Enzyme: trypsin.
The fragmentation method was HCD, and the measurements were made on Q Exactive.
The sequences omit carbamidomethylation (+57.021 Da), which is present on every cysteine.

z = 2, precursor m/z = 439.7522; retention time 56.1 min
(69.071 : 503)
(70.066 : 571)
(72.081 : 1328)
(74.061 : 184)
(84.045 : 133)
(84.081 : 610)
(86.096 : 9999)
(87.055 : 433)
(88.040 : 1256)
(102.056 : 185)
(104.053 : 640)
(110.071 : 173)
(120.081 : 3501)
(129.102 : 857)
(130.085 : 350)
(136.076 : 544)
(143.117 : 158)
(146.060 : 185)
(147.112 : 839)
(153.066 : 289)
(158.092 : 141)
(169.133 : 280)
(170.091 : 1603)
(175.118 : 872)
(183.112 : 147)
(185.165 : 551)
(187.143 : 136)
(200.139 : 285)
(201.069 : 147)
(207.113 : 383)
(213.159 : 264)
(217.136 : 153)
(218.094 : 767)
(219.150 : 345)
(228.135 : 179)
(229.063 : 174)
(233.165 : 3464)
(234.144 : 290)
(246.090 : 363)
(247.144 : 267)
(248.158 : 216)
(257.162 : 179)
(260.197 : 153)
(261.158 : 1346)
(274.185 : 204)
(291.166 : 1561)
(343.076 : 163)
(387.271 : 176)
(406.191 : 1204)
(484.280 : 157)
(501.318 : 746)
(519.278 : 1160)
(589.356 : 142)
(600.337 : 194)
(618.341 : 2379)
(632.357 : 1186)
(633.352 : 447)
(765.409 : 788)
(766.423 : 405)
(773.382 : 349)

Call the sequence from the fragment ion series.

The neutral mass calculated from the precursor m/z 439.7522 and charge 2+ is 877.490 Da.

y ions: C-terminus first, starting mass water plus a proton (19.018):
y1 147.112: +128.094 = K
y2 234.144: +87.032 = S
y3 291.166: +57.022 = G
y4 406.191: +115.025 = D
y5 519.278: +113.087 = L/I
y6 618.341: +99.063 = V
y7 765.409: +147.068 = F
Step from the last y ion to MH+: 113.09 = L/I

The peptide IFVIDGSK is the match, with a theoretical mass of 877.491 Da. The masses do not tell L from I, so that choice is not read from the ladders.

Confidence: near certain, 99%
Ion assignments: 72.081 -> immonium V, 84.081 -> immonium K-NH3, 86.096 -> immonium L/I, 88.040 -> immonium D, 120.081 -> immonium F, 129.102 -> y1-H2O, 130.085 -> y1-NH3, 147.112 -> y1, 185.165 -> internal VI-CO, 213.159 -> internal VI, 219.150 -> internal FV-CO, 233.165 -> a2, 234.144 -> y2, 247.144 -> internal FV, 261.158 -> b2, 291.166 -> y3, 406.191 -> y4, 519.278 -> y5, 600.337 -> y6-H2O, 618.341 -> y6, 765.409 -> y7